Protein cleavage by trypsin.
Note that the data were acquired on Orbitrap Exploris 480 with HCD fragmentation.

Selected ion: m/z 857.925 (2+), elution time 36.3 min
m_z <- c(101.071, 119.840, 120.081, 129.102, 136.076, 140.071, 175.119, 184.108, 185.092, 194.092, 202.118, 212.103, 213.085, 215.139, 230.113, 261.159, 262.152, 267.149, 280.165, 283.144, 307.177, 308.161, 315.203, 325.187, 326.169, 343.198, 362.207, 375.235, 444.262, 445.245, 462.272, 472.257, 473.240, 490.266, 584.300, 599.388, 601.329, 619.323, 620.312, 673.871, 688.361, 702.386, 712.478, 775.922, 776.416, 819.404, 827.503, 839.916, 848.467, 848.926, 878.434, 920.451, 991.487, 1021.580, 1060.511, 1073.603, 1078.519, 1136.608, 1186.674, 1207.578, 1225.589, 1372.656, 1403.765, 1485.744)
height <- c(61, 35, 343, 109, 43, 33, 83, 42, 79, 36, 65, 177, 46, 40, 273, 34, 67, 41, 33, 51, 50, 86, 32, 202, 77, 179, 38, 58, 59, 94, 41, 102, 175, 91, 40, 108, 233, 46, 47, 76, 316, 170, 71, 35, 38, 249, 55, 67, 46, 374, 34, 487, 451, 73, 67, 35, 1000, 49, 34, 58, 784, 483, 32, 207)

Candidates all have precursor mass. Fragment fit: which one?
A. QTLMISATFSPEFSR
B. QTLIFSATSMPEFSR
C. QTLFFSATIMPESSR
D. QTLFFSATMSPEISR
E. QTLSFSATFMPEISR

D fits best. b and y ion matches: 6 for A, 6 for B, 12 for C, 15 for D and 8 for E.

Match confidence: 0.99
Ions assigned: a1 (101.071); F immonium (120.081); y1 (175.119); internal SP (185.092); a2 (202.118); b2-H2O (212.103); b2-NH3 (213.085); internal TL (215.139); b2 (230.113); internal LF (261.159); y2 (262.152); a3 (315.203); b3-H2O (325.187); b3-NH3 (326.169); b3 (343.198); internal TLF (362.207); y3 (375.235); a4 (462.272); b4-H2O (472.257); b4-NH3 (473.240); b4 (490.266); y5-NH3 (584.300); y5 (601.329); b5-H2O (619.323); b5-NH3 (620.312); y6 (688.361); y7 (819.404); p-H2O^2 (848.926); b8-H2O (878.434); y8 (920.451); y9 (991.487); y10-H2O (1060.511); y10 (1078.519); y11-H2O (1207.578); y11 (1225.589); y12 (1372.656); y13 (1485.744)